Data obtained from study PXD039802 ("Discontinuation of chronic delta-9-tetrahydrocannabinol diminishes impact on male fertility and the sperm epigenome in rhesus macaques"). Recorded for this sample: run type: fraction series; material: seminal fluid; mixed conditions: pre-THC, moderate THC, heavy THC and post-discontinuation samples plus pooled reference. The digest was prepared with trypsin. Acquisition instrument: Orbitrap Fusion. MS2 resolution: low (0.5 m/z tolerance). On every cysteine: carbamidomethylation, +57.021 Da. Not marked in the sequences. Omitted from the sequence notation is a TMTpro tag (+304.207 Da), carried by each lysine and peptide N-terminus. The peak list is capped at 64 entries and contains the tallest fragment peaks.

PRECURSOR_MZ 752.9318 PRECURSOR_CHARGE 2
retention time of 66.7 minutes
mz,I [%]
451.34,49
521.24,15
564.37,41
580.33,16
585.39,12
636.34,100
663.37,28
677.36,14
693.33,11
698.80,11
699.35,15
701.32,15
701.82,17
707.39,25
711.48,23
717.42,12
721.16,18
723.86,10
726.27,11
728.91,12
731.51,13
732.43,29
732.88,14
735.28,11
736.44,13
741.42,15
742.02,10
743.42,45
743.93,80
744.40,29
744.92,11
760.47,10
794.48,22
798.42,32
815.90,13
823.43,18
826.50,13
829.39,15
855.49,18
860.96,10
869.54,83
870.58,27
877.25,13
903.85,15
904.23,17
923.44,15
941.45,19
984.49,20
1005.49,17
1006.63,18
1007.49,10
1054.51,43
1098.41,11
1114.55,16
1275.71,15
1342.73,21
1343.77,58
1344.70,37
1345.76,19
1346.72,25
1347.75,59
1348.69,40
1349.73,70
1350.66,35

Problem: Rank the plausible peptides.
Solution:
#1 SEDASFLK (0.99)

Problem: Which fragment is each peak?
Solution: y1 +K (451.34) | y2 +L (564.37) | y3 +F (711.48) | y4 +S (798.42) | y5 +A (869.54) | y6 +D (984.49) | b2 +SE (521.24) | b3 +D (636.34) | b4 +A (707.39) | b5 +S (794.48) | b6 +F (941.45) | b7 +L (1054.51) | b6-H2O (923.44) | precursor-H2O^2 (743.93) | y5 13C (870.58)

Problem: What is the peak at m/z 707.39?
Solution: m/z 707.39: b4, the first 4 residues (SEDA), charge 1+.